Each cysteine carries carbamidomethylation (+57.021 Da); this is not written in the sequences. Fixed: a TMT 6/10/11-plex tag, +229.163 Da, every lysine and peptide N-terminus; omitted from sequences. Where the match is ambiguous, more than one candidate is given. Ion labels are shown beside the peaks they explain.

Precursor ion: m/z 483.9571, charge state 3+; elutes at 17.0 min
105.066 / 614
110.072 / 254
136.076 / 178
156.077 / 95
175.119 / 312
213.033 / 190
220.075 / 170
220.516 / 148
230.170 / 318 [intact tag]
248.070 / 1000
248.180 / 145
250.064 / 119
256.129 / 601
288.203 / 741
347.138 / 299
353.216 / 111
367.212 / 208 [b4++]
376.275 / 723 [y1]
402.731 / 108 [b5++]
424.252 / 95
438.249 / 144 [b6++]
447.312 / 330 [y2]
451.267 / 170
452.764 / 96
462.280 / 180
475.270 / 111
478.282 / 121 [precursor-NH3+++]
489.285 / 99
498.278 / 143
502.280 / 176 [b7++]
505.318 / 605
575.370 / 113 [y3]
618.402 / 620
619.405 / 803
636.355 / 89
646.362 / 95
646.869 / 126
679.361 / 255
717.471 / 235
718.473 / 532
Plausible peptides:
1. RAFEAAQAK, 99%
Modified residues: only the fixed ones; Bonds covered: 5 of 8; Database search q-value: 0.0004; Species: Oceanidesulfovibrio marinus

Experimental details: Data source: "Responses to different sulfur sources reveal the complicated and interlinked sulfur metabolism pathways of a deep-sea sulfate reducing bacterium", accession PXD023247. organism=Oceanidesulfovibrio marinus. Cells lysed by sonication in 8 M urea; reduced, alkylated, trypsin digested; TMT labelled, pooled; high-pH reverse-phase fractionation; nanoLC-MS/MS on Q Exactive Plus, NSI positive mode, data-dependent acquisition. Recorded for this sample: run type: fraction series; strain: CS1; material: cells. The digesting enzyme was trypsin. The instrument in this experiment was Q Exactive Plus; ions were fragmented by HCD.